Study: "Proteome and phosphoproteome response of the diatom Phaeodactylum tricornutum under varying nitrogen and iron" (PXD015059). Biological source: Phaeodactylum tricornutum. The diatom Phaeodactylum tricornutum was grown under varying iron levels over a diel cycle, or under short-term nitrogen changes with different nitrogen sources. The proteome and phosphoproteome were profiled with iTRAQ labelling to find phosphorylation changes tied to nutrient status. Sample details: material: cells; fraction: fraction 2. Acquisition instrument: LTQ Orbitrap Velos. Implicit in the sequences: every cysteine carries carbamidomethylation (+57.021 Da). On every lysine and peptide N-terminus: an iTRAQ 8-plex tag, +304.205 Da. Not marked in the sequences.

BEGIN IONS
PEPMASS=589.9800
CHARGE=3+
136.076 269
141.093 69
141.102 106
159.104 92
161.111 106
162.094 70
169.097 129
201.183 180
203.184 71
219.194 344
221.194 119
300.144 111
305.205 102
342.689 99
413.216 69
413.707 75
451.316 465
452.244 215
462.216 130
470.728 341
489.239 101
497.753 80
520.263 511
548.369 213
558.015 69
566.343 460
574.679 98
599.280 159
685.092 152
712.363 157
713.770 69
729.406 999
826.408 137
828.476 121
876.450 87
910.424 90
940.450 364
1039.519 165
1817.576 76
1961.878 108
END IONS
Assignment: M[+15.9949]M[+15.9949]INNVYDK (confidence 0.99)
Modified residues: oxidation on M1 and oxidation on M2; Precursor error: +1.4 ppm; Intensity explained: 49%; Cleavages seen: 8 of 8; Measured neutral mass: 1766.918 Da
Peak annotations: Imm-Y 136.08, y1+ 451.32, b1+ 452.24, y2+ 566.34, b2+ 599.28, b3+ 712.36, y3+ 729.41, b4+ 826.41, y4+ 828.48, b5-CH4SO+ 876.45, b5+ 940.45, b6+ 1039.52